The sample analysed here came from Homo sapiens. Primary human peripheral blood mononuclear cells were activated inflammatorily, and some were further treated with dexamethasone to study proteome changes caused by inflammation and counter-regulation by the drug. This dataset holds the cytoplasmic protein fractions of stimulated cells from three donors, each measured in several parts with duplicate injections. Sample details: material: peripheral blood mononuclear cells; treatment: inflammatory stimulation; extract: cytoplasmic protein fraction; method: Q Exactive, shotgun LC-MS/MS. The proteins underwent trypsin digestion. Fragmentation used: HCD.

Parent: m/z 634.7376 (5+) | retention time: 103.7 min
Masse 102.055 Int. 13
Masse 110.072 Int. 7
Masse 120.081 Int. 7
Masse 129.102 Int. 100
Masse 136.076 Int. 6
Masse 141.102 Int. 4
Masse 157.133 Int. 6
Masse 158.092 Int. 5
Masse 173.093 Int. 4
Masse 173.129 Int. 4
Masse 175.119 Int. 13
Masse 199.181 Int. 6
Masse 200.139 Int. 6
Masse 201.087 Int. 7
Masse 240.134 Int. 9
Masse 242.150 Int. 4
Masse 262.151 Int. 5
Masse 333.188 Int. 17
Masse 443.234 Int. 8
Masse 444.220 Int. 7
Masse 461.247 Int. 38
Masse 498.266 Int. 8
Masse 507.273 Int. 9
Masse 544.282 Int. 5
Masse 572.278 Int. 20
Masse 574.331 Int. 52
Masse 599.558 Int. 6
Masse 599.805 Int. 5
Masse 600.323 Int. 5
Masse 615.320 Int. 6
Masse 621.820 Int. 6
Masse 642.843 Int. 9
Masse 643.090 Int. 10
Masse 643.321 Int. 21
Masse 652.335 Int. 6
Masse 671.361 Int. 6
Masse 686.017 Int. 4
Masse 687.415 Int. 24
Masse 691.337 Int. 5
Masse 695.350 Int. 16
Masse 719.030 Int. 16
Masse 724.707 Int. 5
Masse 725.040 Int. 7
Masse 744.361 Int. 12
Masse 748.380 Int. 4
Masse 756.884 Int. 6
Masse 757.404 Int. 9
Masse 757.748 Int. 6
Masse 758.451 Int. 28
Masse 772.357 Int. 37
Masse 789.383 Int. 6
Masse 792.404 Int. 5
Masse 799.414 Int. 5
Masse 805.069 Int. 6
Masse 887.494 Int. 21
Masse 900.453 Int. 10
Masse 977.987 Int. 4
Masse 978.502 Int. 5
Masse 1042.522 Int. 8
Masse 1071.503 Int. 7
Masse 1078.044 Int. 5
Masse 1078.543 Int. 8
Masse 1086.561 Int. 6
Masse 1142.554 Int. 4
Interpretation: RAQSEAEKLAKERQEAEEAKEALLQASR
Reliability: 99%
Elemental formula: C131H225N43O48 | Calculated monoisotopic mass: 3168.6487 Da | Error: +0.9 ppm | Explained intensity: 62% | Backbone bonds with an ion: 18 of 27 | Taxon: Homo sapiens | Measured neutral mass: 3168.652 Da | Order not shown by the fragments: R1-S4, A10-E12, R13-E17
Assigned peaks: {"y1 +R": 175.12, "y2 +S": 262.15, "y3 +A": 333.19, "y4 +Q": 461.25, "y5 +L": 574.33, "y6 +L": 687.42, "y7 +A": 758.45, "y8 +E": 887.49, "y20+++": 757.40, "b4": 443.23, "b5 +E": 572.28, "b6 +A": 643.32, "b7 +E": 772.36, "b8 +K": 900.45, "b9++ +L": 507.27, "b12++ +AKE": 671.36, "b17+++": 652.34, "b18++ +E": 1042.52, "b18+++": 695.35, "b19++ +A": 1078.04, "b19+++": 719.03, "y1-NH3": 158.09, "y4-NH3": 444.22, "b9-H2O++": 498.27, "a5": 544.28, "a6": 615.32, "a7": 744.36, "internal-EA-CO": 173.09, "internal-AK": 200.14, "internal-EA": 201.09, "internal-LQ": 242.15, "imm(E)": 102.06, "b19++ 13C": 1078.54}